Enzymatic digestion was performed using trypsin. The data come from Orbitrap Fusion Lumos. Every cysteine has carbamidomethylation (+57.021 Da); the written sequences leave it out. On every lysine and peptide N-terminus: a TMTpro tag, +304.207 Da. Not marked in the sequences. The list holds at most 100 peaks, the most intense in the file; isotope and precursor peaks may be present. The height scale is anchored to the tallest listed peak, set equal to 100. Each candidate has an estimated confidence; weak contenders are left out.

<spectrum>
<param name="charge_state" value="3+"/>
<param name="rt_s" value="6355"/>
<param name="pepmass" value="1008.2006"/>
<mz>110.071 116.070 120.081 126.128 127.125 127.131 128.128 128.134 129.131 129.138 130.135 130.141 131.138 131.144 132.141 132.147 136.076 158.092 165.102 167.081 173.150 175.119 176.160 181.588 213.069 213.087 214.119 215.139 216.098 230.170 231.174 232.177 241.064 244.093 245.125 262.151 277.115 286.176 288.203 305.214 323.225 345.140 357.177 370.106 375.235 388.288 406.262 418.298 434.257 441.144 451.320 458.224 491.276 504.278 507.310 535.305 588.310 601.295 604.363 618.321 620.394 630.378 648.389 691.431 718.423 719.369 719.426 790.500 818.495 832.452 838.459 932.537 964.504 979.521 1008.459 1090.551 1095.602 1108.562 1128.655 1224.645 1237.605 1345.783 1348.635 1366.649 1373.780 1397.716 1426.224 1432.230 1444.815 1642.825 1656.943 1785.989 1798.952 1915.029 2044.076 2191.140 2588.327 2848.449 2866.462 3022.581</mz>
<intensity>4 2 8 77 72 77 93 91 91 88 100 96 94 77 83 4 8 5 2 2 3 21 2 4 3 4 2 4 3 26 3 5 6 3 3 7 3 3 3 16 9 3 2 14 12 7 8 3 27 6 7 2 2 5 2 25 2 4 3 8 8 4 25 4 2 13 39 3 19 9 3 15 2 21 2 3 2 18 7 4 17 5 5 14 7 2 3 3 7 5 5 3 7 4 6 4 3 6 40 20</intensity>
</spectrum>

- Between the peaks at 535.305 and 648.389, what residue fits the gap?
  The peaks are 113.084 apart, matching leucine or isoleucine (L/I) with residue mass 113.084.

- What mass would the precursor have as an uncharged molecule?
  3021.580 Da, the result of (m/z minus 1.00728) times 3.

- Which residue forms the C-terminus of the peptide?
  Arginine (R)

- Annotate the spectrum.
  175.12 → y1 +R
262.15 → y2 +S
375.24 → y3 +L
504.28 → y4 +E
618.32 → y5 +N
719.37 → y6 +T
832.45 → y7 +L
979.52 → y8 +F
1108.56 → y9 +E
1237.61 → y10 +E
1366.65 → y11 +E
1798.95 → y12 +K
964.50 → y13^2 +E
434.26 → b1 +E
535.31 → b2 +T
648.39 → b3 +L
719.43 → b4 +A
818.50 → b5 +V
932.54 → b6 +N
1095.60 → b7 +Y
1224.65 → b8 +E
1656.94 → b9 +K
1785.99 → b10 +E
1915.03 → b11 +E
2044.08 → b12 +E
2191.14 → b13 +F
158.09 → y1-17
245.13 → y2-17
601.30 → y5-17
1090.55 → y9-18
1348.64 → y11-18
630.38 → b3-18
406.26 → a1
507.31 → a2
620.39 → a3
691.43 → a4
790.50 → a5
3022.58 → precursor
214.12 → internal-VN
215.14 → internal-TL
216.10 → internal-TN
244.09 → internal-NE
286.18 → internal-TLA
345.14 → internal-TNE
357.18 → internal-NEL
458.22 → internal-LTNE
120.08 → Imm-F
136.08 → Imm-Y
305.21 → whole tag
126.13 → reporter
127.13 → reporter
127.13 → reporter
128.13 → reporter
128.13 → reporter
129.13 → reporter
129.14 → reporter
130.14 → reporter
130.14 → reporter
131.14 → reporter
131.14 → reporter
132.14 → reporter
132.15 → reporter

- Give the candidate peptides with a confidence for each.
  ETLAVNYEKEEEFLTNELSR
Confidence: firm